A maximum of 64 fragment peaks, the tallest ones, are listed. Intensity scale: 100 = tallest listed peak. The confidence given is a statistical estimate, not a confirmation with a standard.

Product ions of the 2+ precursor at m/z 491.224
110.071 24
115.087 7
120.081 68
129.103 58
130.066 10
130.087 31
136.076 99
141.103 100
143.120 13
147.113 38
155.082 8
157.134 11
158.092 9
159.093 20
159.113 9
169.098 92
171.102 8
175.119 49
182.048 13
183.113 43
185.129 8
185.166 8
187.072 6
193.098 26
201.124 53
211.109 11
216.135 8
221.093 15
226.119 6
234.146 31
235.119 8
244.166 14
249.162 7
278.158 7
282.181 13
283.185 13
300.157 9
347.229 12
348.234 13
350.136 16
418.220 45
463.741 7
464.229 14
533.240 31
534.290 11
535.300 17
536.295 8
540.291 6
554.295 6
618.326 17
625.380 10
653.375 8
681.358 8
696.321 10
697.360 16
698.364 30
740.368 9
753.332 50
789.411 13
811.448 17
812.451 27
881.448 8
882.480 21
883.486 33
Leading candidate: EVGYDGWR 0.99
Chemical formula: C44H60N12O14
Calculated mass: 980.4352 Da
Explained intensity: 27%
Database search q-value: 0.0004
Annotated peaks:
m/z 136.08: immonium Y
m/z 201.12: a2
m/z 753.33: y6
m/z 175.12: y1
m/z 418.22: y3
m/z 533.24: y4
m/z 159.09: immonium W
m/z 211.11: b2-H2O
m/z 696.32: y5
m/z 158.09: y1-NH3

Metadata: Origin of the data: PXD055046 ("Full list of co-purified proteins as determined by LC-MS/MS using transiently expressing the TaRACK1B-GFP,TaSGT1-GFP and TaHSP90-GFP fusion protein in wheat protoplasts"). Origin (species): Triticum aestivum. The sample: material: protoplasts; genotype: transient expression of TaSGT1-GFP; treatment: bait TaSGT1-GFP; time: 16 h after transfection; extract: immunoprecipitation eluate. Proteolysis was carried out with trypsin. MS2 fragmentation method: HCD.